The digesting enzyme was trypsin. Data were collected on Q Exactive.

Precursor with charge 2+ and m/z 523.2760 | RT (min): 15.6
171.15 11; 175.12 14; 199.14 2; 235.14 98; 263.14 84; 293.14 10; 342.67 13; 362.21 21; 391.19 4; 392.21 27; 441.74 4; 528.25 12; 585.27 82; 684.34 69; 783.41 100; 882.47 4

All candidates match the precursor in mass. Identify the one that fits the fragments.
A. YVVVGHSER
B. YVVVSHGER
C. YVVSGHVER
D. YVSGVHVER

(A)
Matched b and y ion counts: 13 for A, 11 for B, 9 for C and 6 for D.

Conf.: 99%
Peak labels:
171.15 → VV-CO internal
175.12 → y1
199.14 → VV internal
235.14 → a2
263.14 → b2
293.14 → y5++
342.67 → y6++
362.21 → b3
391.19 → y3
392.21 → y7++
441.74 → y8++
528.25 → y4
585.27 → y5
684.34 → y6
783.41 → y7
882.47 → y8